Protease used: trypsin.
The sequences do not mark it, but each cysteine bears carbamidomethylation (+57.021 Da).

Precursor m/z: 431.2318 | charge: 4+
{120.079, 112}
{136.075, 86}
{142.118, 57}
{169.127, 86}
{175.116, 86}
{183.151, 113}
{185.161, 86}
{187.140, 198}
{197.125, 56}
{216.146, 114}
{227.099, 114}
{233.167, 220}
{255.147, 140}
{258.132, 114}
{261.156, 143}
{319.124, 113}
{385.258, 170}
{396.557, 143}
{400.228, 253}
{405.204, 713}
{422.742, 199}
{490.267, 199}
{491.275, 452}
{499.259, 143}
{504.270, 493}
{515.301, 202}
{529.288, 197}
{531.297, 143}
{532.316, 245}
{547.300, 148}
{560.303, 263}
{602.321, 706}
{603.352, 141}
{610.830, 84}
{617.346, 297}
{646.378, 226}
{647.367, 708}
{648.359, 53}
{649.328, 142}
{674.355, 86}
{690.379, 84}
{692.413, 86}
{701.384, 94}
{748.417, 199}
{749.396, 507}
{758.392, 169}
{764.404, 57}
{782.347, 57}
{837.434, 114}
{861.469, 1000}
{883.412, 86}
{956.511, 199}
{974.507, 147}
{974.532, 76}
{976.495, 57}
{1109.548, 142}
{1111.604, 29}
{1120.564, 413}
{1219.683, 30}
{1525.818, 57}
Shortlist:
- VPLVAMHHAYVVTER - 99%
Modifications: none | Formula: C78H124N22O20S | Calculated mass: 1720.9083 Da | Explained intensity: 26% | Bond coverage: 8 of 14
Ions assigned: 136.075 [imm. Y]; 175.116 [y1]; 197.125 [b2]; 405.204 [y3]; 504.270 [y4]; 560.303 [b10^2+]; 603.352 [y5]; 748.417 [b7]; 749.396 [y6-17]; 837.434 [y7]; 956.511 [b9]; 974.507 [y8]; 1525.818 [y13]